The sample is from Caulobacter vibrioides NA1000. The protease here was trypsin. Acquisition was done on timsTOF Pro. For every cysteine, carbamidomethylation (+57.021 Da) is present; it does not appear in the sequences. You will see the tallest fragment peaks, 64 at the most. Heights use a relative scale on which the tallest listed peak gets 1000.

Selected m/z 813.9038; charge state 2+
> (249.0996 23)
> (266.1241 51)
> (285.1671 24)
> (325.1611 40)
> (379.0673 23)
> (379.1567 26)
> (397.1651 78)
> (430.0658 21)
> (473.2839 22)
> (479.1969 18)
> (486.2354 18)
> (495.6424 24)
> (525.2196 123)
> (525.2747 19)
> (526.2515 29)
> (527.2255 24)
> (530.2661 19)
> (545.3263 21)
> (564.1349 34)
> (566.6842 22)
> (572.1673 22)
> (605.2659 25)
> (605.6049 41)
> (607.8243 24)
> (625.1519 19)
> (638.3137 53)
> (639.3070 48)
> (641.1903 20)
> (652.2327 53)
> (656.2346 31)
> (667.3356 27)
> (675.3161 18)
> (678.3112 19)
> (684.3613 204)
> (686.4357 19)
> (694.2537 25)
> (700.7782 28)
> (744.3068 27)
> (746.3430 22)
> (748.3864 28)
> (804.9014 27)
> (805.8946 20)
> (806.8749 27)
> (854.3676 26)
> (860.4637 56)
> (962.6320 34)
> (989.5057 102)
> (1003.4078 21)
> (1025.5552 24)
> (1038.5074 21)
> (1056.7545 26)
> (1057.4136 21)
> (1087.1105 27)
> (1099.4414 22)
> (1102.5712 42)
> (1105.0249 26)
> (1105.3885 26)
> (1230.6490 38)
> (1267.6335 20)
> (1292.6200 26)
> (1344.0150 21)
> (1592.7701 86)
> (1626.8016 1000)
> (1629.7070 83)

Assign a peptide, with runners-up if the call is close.
MQHQIESTQAIGQR, almost certain, 99%

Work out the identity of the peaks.
285.1671 → y2-H2O
379.1567 → b3-H2O
397.1651 → b3
473.2839 → y4
525.2196 → b4
638.3137 → b5
684.3613 → y12²⁺
748.3864 → y13²⁺
804.9014 → prec-H2O²⁺
854.3676 → b7
860.4637 → y8
989.5057 → y9
1102.5712 → y10
1230.6490 → y11
1267.6335 → b11
1626.8016 → prec

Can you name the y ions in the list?
y4, y8, y9, y10, y11, y12 and y13.